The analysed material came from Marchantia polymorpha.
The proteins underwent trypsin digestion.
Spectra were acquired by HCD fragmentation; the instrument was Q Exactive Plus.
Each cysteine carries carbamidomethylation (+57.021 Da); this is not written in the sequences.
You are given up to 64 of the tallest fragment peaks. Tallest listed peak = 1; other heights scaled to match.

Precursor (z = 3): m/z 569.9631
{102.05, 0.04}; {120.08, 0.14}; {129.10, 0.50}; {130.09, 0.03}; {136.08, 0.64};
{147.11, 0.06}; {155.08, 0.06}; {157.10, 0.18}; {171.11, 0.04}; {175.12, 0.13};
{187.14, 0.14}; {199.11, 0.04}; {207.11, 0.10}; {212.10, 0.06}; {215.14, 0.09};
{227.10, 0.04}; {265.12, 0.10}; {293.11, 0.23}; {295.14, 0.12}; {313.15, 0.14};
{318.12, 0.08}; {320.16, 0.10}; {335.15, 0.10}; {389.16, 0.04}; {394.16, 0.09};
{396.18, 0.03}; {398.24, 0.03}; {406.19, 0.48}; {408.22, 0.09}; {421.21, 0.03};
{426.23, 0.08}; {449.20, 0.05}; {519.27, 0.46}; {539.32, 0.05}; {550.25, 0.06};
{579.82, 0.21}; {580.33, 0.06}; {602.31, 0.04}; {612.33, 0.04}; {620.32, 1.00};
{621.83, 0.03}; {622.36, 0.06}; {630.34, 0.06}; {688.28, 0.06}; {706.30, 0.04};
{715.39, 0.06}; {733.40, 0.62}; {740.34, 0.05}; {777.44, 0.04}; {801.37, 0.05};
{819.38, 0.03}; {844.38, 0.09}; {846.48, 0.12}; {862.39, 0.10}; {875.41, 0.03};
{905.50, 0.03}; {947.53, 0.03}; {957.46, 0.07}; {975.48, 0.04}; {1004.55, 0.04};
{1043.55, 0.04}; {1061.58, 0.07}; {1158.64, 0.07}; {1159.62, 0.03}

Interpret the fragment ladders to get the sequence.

Precursor m/z 569.9631, charge 3+, neutral mass 1706.867 Da.

y ladder as read from the C-terminus, with water plus a proton (19.018) as the base:
y1 175.12: +156.10 = R
y2 335.15: +160.03 = C(+57.02)
y3 406.19: +71.04 = A
y4 519.27: +113.08 = L/I
y5 620.32: +101.05 = T
y6 733.40: +113.08 = L/I
y7 846.48: +113.08 = L/I
y8 947.53: +101.05 = T
y9 1004.55: +57.02 = G
y10 1061.58: +57.03 = G
Last y ion to MH+: 646.29 = an open gap

b ladder, read from the N-terminal end, beginning with a proton (1.007):
b 157.10: +156.09 = a gap that could be R, or G + V
b 320.16: +163.06 = Y
b 449.20: +129.04 = E
b 550.25: +101.05 = T
b 862.39: +312.14 = an open gap
b 975.48: +113.09 = L/I

Between the cleavages of b 550.25 and y 1061.58, by the precursor mass: 97.05 = P

Combined: (156.09 Da)YETPGGTLLTLACR. These steps give only the mass of each gap. L stands for leucine or isoleucine, which have the same mass.

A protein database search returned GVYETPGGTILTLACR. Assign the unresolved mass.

Gap 156.09 -> GV (156.090)
Whole peptide: calculated 1706.866 Da, measured 1706.867.

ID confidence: near certain, 99%
Explained peaks:
102.05  immonium E
129.10  a2+
136.08  immonium Y
155.08  internal-PG
157.10  b2+
171.11  internal-TP-CO
175.12  y1+
187.14  internal-TI-CO
199.11  internal-TP
212.10  internal-PGG
215.14  internal-TI
265.12  internal-YE-CO
293.11  internal-YE
313.15  internal-TPGG
318.12  y2-NH3+
320.16  b3+
335.15  y2+
389.16  y3-NH3+
394.16  internal-YET
406.19  y3+
421.21  a4+
426.23  internal-PGGTI
449.20  b4+
519.27  y4+
539.32  internal-PGGTIL
550.25  b5+
579.82  y11++
602.31  y5-H2O+
620.32  y5+
621.83  y12-NH3++
630.34  y12++
715.39  y6-H2O+
733.40  y6+
844.38  b9-H2O+
846.48  y7+
862.39  b9+
947.53  y8+
957.46  b10-H2O+
975.48  b10+
1004.55  y9+
1061.58  y10+